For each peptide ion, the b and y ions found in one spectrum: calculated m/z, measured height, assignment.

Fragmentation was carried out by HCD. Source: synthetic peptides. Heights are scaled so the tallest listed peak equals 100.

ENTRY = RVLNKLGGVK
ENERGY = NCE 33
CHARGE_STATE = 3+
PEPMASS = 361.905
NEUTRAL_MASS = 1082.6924
  147.113=78 "y1"
  246.181=17 "y2"
  256.177=49 "b2"
  303.203=15 "y3"
  306.203=4 "b5^2+"
  360.224=100 "y4"
  362.745=23 "b6^2+"
  369.261=64 "b3"
  473.308=54 "y5"
  483.304=63 "b4"
  601.403=7 "y6"
  611.399=62 "b5"

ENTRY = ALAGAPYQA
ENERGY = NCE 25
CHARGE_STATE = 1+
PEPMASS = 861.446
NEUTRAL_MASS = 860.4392
  218.114=10 "y2"
  313.187=3 "b4"
  381.177=2 "y3"
  384.224=8 "b5"
  478.230=100 "y4"
  481.277=3 "b6"
  549.267=6 "y5"
  606.288=5 "y6"
  644.340=6 "b7"
  677.325=6 "y7"
  772.399=8 "b8"

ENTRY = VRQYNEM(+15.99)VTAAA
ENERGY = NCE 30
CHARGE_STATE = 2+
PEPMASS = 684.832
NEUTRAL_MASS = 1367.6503
  161.092=45 "y2"
  232.129=12 "y3"
  256.177=12 "b2"
  333.177=9 "y4"
  395.696=15 "b6^2+"
  469.213=100 "b7^2+"
  518.748=34 "b8^2+"
  547.299=16 "b4"
  569.271=80 "b9^2+"
  604.790=46 "b10^2+"
  640.309=16 "b11^2+"
  661.342=20 "b5"
  790.384=38 "b6"
  937.420=57 "b7"
  1036.488=50 "b8"
  1137.536=30 "b9"
  1208.573=27 "b10"